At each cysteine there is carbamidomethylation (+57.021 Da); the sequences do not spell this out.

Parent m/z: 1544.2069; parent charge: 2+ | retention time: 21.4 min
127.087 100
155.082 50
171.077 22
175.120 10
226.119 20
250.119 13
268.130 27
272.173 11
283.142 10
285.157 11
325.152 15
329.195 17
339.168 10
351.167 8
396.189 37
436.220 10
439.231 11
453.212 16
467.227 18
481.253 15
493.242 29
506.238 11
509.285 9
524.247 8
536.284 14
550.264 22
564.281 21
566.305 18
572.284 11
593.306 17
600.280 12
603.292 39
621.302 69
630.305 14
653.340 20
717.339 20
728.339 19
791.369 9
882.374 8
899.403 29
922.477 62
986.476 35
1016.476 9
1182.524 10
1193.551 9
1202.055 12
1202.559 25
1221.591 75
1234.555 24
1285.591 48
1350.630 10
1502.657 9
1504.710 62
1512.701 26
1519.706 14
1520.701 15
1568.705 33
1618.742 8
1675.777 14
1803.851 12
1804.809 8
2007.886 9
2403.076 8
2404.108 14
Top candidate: GPP[Oxidation]GPAGAP[Oxidation]GPQGFQGNPGEP[Oxidation]GEP[Oxidation]GVSGP[Oxidation]MGPR (0.35); alternatively GPP[Oxidation]GPAGAP[Oxidation]GPQGFQGNPGEP[Oxidation]GEP[Oxidation]GVSGPM[Oxidation]GPR (0.30)
Positional isomers that this scan does not fully resolve.
Precursor neutral mass: 3086.399 Da
Peak identities for the first candidate: 175.120 -> y1, 272.173 -> y2, 329.195 -> y3, 630.305 -> y6, 717.339 -> y7, 986.476 -> y10, 1285.591 -> y13, 1568.705 -> y16, 155.082 -> b2, 268.130 -> b3, 325.152 -> b4, 493.242 -> b6, 550.264 -> b7, 621.302 -> b8, 791.369 -> b10, 1016.476 -> b12, 1519.706 -> b17, 250.119 -> b3-H2O, 603.292 -> b8-H2O, 1202.559 -> b14-H2O, 127.087 -> a2, 593.306 -> a8, 171.077 -> int(P[Oxidation]G), 226.119 -> int(PQ), 283.142 -> int(GPQ), 339.168 -> int(P[Oxidation]GPA), 396.189 -> int(P[Oxidation]GPQ), 436.220 -> int(PP[Oxidation]GPA), 453.212 -> int(P[Oxidation]GPQG), 467.227 -> int(P[Oxidation]GPAGA), 600.280 -> int(P[Oxidation]GPQGF), 1520.701 -> b17 isotope

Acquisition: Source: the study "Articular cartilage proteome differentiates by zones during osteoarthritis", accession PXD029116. Sample: Homo sapiens. Sample conditions: material: articular cartilage; extract: middle zone. Proteins were proteolysed with trypsin. Measured on Q Exactive.